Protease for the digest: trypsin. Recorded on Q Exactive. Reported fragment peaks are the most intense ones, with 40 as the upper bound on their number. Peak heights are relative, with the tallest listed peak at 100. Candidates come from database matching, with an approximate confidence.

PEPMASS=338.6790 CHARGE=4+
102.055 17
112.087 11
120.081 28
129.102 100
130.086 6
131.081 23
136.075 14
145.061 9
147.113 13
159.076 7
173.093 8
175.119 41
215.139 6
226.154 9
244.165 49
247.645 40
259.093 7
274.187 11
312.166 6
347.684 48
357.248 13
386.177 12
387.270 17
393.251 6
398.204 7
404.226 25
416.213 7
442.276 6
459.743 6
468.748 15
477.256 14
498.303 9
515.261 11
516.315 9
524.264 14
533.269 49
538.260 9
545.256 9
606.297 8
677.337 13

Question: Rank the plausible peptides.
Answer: SAKEEIAEYRR
Probability correct: 99%
Alternative assignments: nothing close

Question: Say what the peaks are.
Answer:
ion	m/z
E immonium	102.055
R-NH3 immonium	112.087
a2	131.081
Y immonium	136.075
b2	159.076
y1	175.119
y3^2+	247.645
int(EE)	259.093
y4^2+	312.166
y5^2+	347.684
b4-H2O	398.204
y6^2+	404.226
b4	416.213
y7-H2O^2+	459.743
y7^2+	468.748
y3-NH3	477.256
y8-H2O^2+	524.264
y8^2+	533.269
b5	545.256
y4-NH3	606.297
y5-NH3	677.337

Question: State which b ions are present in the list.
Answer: b2, b4 and b5.

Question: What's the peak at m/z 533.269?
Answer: The peak at m/z 533.269 comes from y8^2+, that is, the last 8 residues (EEIAEYRR), charge 2+.

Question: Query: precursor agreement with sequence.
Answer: theoretical_mz=338.6796; error=-1.7 ppm.